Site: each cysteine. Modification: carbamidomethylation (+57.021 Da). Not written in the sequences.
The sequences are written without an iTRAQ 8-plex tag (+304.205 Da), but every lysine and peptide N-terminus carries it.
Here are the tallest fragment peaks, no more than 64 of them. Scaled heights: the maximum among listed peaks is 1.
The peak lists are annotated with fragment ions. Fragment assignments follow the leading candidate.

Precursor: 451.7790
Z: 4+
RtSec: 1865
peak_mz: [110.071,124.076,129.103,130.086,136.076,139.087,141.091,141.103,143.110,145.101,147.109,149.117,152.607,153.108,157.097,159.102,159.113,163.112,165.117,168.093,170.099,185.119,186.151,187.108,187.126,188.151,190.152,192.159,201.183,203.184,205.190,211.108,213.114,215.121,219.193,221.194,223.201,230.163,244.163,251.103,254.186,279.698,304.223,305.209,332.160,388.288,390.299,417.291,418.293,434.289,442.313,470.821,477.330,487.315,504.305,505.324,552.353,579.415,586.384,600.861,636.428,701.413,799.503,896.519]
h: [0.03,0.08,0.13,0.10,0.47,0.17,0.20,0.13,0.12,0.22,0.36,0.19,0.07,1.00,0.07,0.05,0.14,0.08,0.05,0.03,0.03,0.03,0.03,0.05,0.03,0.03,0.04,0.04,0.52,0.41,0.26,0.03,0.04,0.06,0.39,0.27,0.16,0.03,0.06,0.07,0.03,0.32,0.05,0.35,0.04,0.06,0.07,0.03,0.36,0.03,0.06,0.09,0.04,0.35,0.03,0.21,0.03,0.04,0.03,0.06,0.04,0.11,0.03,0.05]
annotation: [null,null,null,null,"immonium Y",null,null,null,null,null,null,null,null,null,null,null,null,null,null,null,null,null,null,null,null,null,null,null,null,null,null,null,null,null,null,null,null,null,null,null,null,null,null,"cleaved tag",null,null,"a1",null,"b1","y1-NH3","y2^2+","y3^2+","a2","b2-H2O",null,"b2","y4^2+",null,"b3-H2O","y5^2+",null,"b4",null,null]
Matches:
* LSVD(-h2o)YGKK | very likely, 85%
* LS(-h2o)VDYGKK | long shot, 5%
Localization is not certain.
PTMs: dehydration on D4; Chemical formula: C62[13C]21H138N19[15N]3O21; Calculated mass: 1803.1022 Da; Mass error: -8.5 ppm; Cleavages seen: 6 of 7; Measured neutral mass: 1803.087 Da; Order taken from the database: none

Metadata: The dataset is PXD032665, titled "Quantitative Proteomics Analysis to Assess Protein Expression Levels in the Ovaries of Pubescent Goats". Taxon: Capra hircus. The protease used was trypsin. The data come from Q Exactive HF.